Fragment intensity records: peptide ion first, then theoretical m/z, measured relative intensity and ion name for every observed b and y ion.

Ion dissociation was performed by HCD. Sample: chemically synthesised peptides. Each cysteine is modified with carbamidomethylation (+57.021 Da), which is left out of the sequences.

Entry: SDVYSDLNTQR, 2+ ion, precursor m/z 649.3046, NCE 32
175.119 : 0.10 y1
203.066 : 0.26 b2
302.135 : 0.49 b3
303.178 : 0.05 y2
404.225 : 0.09 y3
465.198 : 0.05 b4
498.741 : 0.02 y8++
518.268 : 0.16 y4
631.352 : 0.31 y5
746.379 : 0.28 y6
833.411 : 1.00 y7
996.474 : 0.88 y8
1095.543 : 0.07 y9

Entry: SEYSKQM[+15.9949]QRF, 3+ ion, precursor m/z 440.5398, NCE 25
166.086 : 0.01 y1
217.082 : 0.20 b2
427.221 : 0.09 y6++
450.246 : 0.02 y3
470.737 : 0.28 y7++
552.269 : 1.00 y8++
597.281 : 0.02 y4
616.790 : 0.09 y9++
725.340 : 0.07 y5
853.435 : 0.02 y6

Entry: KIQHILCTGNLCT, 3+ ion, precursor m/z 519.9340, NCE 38
120.066 : 1.00 y1
242.186 : 0.06 b2
254.156 : 0.07 b4++
280.096 : 0.51 y2
310.698 : 0.11 b5++
367.240 : 0.20 b6++
370.245 : 0.12 b3
447.255 : 0.27 b7++
497.779 : 0.16 b8++
507.304 : 0.62 b4
526.289 : 0.20 b9++
583.311 : 0.48 b10++
620.388 : 0.47 b5
639.853 : 0.08 b11++
733.472 : 0.39 b6
893.503 : 0.15 b7
994.550 : 0.04 b8
1051.572 : 0.10 b9
1165.615 : 0.15 b10